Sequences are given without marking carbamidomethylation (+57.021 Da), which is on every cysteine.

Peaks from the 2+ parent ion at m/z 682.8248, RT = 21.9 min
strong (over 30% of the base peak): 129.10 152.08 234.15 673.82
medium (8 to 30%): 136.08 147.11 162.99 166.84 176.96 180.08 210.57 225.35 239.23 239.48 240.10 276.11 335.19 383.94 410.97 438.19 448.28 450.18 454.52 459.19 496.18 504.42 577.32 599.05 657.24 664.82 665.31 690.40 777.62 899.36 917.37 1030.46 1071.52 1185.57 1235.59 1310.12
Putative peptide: [Acetyl]-HNDEHIELTSK (0.90)
PTMs: acetylation on the N-terminus
Elemental formula: C57H89N17O22
Matched intensity: 69%
Cleavages seen: 8 of 10
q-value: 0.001
From protein: Pectin or pectate lyase-like protein Polysaccharide lyase family 1 (Fjoh_2456, A5FH37)
Species: Flavobacterium johnsoniae
Neutral mass: 1363.635 Da
Order not shown by the fragments: D3-H5
Ion assignments: y1-18 129.10 | y1 147.11 | a1 152.08 | b1 180.08 | y2 234.15 | b2-18 276.11 | y3 335.19 | y4 448.28 | b7-18^2+ 450.18 | b7^2+ 459.19 | internal NDEH 496.18 | y5 577.32 | b5-18 657.24 | precursor-18^2+ 673.82 | y6 690.40 | b7-18 899.36 | b7 917.37 | b8 1030.46 | y9 1071.52 | y10 1185.57

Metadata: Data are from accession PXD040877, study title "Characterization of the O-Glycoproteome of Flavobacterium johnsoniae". Species: Flavobacterium johnsoniae UW101. Conditions of this sample: strain: UW101; extract: SDS-PAGE gel bands, trypsin digest. Digest: trypsin. Instrument of acquisition: Orbitrap Fusion Lumos.